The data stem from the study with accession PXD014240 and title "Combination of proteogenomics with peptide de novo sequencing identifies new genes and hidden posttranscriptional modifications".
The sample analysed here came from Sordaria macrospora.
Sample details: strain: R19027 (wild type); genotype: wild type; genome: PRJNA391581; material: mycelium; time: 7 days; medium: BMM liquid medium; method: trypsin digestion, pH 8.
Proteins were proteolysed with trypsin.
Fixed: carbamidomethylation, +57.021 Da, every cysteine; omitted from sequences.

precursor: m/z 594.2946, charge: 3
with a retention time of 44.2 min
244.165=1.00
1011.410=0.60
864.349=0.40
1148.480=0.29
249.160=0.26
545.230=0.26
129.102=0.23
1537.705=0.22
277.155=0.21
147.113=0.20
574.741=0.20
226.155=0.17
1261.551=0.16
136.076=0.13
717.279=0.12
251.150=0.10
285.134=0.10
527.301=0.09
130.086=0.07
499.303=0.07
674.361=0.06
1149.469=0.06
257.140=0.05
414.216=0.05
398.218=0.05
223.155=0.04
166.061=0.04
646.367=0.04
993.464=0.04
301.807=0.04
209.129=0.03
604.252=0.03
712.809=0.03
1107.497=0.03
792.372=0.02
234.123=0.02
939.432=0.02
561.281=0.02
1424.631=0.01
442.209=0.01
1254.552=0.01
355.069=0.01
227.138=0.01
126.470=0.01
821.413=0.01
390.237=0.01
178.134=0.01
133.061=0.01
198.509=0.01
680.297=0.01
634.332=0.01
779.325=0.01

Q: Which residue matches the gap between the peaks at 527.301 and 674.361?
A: The distance between the peaks is 147.060, which fits the residue mass of phenylalanine (F), 147.068.

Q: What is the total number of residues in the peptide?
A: Its length is 15 residues.

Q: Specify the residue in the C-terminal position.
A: Lysine, K.

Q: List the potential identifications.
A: IYIHFFGDGRDTDPK
How sure: 99%

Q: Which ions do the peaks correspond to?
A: y1-H2O 129.102, y1-NH3 130.086, imm(Y) 136.076, y1 147.113, internal-IH-CO 223.155, y2-H2O 226.155, y2-NH3 227.138, y2 244.165, a2 249.160, internal-IH 251.150, internal-HF-CO 257.140, b2 277.155, internal-HF 285.134, b3 390.237, internal-IHF 398.218, internal-YIH 414.216, a4 499.303, b4 527.301, internal-YIHF 561.281, a5 646.367, b5 674.361, b8 993.464, y10 1107.497, y11 1254.552, b13 1537.705

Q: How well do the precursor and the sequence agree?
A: Theoretical m/z 594.2933; mass error +2.2 ppm.

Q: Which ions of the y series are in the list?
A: y1, y2, y10 and y11.

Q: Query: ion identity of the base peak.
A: For m/z 244.165, the assignment is y2: the last 2 residues (PK), charge 1+.